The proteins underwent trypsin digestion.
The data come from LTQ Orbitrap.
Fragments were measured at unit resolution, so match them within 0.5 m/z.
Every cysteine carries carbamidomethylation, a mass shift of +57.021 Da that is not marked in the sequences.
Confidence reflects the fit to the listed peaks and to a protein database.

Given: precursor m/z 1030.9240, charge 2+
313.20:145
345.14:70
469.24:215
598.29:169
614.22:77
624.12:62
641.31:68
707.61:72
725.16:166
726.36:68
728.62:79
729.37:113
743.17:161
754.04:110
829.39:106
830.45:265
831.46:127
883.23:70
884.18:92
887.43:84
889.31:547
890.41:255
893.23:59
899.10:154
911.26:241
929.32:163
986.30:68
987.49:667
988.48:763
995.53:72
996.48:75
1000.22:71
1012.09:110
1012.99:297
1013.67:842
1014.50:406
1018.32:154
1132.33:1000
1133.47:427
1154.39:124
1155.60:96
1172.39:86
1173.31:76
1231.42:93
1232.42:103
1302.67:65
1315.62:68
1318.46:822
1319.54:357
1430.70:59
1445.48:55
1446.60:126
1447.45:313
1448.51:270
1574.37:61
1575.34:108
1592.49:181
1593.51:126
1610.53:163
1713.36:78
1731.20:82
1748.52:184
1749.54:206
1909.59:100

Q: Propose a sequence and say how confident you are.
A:
1. TYADYESVNECMEGVCK(+6.02) (confidence 0.99)

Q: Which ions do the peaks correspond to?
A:
y2 313.20
y4 469.24
y5 598.29
y6 729.37
y7 889.31
y8 1018.32
y9 1132.33
y10 1231.42
y11 1318.46
y12 1447.45
y13 1610.53
y15++ 899.10
b5 614.22
b6 743.17
b8 929.32
b10 1172.39
b13 1592.49
b15 1748.52
y8-H2O 1000.22
b6-H2O 725.16
b8-H2O 911.26
b10-H2O 1154.39
b12-H2O 1445.48
b13-H2O 1574.37
y7 iso1 890.41
y9 iso1 1133.47
b10 iso1 1173.31
y11 iso1 1319.54
y12 iso1 1448.51
b15 iso1 1749.54